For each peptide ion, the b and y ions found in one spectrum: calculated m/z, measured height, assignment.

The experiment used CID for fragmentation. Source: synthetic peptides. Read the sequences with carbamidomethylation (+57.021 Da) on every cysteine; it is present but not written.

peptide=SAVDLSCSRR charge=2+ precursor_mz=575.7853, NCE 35
peak(175.119, 5) y1
peak(258.145, 2) b3
peak(333.161, 2) y5(2+)
peak(373.172, 5) b4
peak(389.703, 100) y6(2+)
peak(418.252, 2) y3
peak(447.217, 8) y7(2+)
peak(486.256, 2) b5
peak(488.729, 5) b9(2+)
peak(496.751, 5) y8(2+)
peak(532.269, 3) y9(2+)
peak(665.315, 2) y5
peak(778.399, 1) y6
peak(976.452, 8) b9

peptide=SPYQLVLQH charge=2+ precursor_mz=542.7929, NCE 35
peak(156.077, 8) y1
peak(185.092, 11) b2
peak(248.648, 5) y4(2+)
peak(284.135, 13) y2
peak(348.155, 16) b3
peak(369.219, 4) y6(2+)
peak(397.219, 78) y3
peak(450.751, 44) y7(2+)
peak(476.214, 38) b4
peak(496.288, 82) y4
peak(499.277, 66) y8(2+)
peak(589.298, 35) b5
peak(609.372, 100) y5
peak(688.366, 51) b6
peak(737.430, 41) y6
peak(801.451, 17) b7
peak(900.494, 36) y7
peak(929.509, 23) b8

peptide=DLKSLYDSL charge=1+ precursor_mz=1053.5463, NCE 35
peak(357.213, 6) b3
peak(444.245, 15) b4
peak(497.224, 3) y4
peak(557.329, 39) b5
peak(610.308, 2) y5
peak(697.340, 9) y6
peak(720.393, 73) b6
peak(825.435, 39) y7
peak(835.420, 100) b7
peak(922.452, 63) b8
peak(938.519, 78) y8